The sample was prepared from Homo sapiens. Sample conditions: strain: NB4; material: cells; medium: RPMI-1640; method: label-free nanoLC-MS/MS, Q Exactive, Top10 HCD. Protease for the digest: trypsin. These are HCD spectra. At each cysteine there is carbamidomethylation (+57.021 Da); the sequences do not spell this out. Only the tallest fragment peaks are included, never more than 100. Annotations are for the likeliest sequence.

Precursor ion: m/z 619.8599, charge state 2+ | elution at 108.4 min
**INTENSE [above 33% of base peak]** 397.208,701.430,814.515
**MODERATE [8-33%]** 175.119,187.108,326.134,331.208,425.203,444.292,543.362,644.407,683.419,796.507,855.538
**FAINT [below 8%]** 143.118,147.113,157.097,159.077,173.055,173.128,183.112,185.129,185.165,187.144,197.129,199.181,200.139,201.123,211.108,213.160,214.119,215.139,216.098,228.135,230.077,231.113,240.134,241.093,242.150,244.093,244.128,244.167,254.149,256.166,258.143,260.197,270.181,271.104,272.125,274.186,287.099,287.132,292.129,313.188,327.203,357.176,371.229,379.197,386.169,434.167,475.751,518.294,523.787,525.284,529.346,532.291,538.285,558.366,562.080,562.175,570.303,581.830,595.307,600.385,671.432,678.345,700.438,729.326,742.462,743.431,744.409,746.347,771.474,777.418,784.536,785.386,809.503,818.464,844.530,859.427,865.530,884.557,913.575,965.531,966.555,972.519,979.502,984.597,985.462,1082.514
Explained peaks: 701.430 is y7 | 814.515 is y8 | 397.208 is a4 | 425.203 is b4 | 326.134 is b3 | 683.419 is y7-H2O | 644.407 is y6 | 444.292 is y4 | 543.362 is y5 | 175.119 is y1 | 331.208 is y3 | 796.507 is y8-H2O | 211.108 is b2 | 183.112 is a2 | 965.531 is b10 | 538.285 is b5 | 157.097 is internal GV | 913.575 is y9 | 201.123 is internal TV | 240.134 is internal GTV-H2O | 678.345 is b7-H2O | 270.181 is internal VLG | 185.165 is internal VL-CO | 777.418 is b8-H2O | 258.143 is internal GTV | 371.229 is internal VLGT | 274.186 is y2 | 595.307 is b6 | 213.160 is internal VL | 173.128 is internal TV-CO | 159.077 is internal GT
Suggested sequence: (-17.03)-QVDVLGTVIGVR
Confidence in the match: firm, 99%
Molecular formula: C55H95N15O17 | Theoretical neutral mass: 1237.7030 Da | Precursor error: +1.8 ppm | Matched intensity: 61% | Bonds covered: 10 of 11 | Organism: Homo sapiens | Neutral mass: 1237.705 Da | Order not fixed by the main ion series: Q1-V2